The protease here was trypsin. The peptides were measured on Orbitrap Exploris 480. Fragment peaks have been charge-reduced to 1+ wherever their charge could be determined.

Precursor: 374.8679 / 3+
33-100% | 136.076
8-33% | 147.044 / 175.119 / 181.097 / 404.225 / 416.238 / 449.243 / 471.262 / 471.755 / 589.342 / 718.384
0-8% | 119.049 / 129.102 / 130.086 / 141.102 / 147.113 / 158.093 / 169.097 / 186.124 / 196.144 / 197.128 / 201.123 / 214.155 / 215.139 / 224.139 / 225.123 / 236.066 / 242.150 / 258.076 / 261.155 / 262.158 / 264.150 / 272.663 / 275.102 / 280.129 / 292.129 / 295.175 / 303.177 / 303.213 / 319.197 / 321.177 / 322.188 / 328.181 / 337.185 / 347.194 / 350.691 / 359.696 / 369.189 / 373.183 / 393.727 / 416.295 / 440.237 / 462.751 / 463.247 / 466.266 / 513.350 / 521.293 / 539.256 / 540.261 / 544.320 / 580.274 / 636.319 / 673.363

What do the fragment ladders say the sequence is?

The neutral mass of the precursor (m/z 374.8679, 3+) is 1121.582 Da.

Series: y; read from: C-terminus; start: water plus a proton (19.018):
y1 175.119: +156.101 = R
y2 303.177: +128.058 = Q
y3 404.225: +101.048 = T
y4 589.342: +185.117 = K(+57.02)
y5 718.384: +129.042 = E
Final y -> MH+: 404.21 = residues not identified by this step

Together the steps give <gap 404.21>EK(+57.02)TQR, with each open stretch written as its mass.

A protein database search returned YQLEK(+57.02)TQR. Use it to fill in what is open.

YQL weighs 404.206, for the gap of 404.21.
The whole peptide comes to 1121.583 Da, against 1121.582 measured.

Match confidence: strong, 90%
Peak assignments: 136.076 (imm. Y); 158.093 (y1-NH3); 175.119 (y1); 214.155 (int. QL-CO); 242.150 (int. QL); 275.102 (b2-NH3); 292.129 (b2); 295.175 (y4 2+); 303.177 (y2); 350.691 (y5-H2O 2+); 359.696 (y5 2+); 369.189 (prec-NH3 3+); 404.225 (y3); 416.238 (y6 2+); 471.262 (y7-H2O 2+); 471.755 (y7-NH3 2+); 589.342 (y4); 718.384 (y5)